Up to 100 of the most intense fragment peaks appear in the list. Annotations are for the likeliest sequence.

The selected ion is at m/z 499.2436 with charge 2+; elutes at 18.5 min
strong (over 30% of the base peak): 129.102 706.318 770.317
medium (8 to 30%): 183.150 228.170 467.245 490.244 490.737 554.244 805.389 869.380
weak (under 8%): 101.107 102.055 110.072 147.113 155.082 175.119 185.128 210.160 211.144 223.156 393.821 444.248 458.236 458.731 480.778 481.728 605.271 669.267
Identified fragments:
175.119: y(1) +R
554.244: y(4) +TM[+15.9949]M
669.267: y(5) +D
770.317: y(6) +T
869.380: y(7) +V
228.170: b(2) +KV
444.248: b(4) +TD
605.271: y(5)-CH4SO
706.318: y(6)-CH4SO
805.389: y(7)-CH4SO
210.160: b(2)-H2O
211.144: b(2)-NH3
101.107: a(1)
467.245: precursor-CH4SO 2+
490.244: precursor-H2O 2+
490.737: precursor-NH3 2+
Top candidate: KVTDTM[+15.9949]MR
Probability correct: 0.50
Other contenders: KVTDTMM[+15.9949]R (confidence 0.50)
Positional isomers that this scan does not fully resolve.

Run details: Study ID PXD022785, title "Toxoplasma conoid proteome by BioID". The sample analysed here came from Toxoplasma gondii RH. The sample: strain: RH Δku80 TATi; material: tachyzoites; treatment: biotin; dose: 150 µM; time: 24 h; medium: ED1 medium in human foreskin fibroblasts; extract: streptavidin pulldown. Enzyme: trypsin. The peptides were measured on Q Exactive.